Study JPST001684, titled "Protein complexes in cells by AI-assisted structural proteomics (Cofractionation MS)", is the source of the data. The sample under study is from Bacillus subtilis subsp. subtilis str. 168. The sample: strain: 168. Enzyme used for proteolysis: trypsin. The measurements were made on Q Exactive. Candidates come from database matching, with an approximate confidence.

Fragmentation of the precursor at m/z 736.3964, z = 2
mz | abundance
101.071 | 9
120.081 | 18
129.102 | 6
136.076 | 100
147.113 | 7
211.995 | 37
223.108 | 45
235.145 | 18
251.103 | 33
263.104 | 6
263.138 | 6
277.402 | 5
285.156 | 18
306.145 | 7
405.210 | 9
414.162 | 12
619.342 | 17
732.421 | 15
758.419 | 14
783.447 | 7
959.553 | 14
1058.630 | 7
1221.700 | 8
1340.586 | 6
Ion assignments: 147.113 y1; 619.342 y6; 732.421 y7; 959.553 y9; 1058.630 y10; 1221.700 y11; 251.103 b2; 414.162 b3; 129.102 y1-H2O; 223.108 a2; 235.145 internal YV-CO; 263.138 internal YV; 285.156 internal GQV; 101.071 Imm-Q; 136.076 Imm-Y
Best hit: SYYVNLISTGQVK (prob. 99%)
Modifications: none
Theoretical neutral mass: 1470.7718 Da
Backbone bonds with an ion: 6 of 12
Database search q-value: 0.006
From protein: Surfactin synthase subunit 3 (srfAC, Q08787)
Measured neutral mass: 1470.778 Da
Termini: one end was not made by the enzyme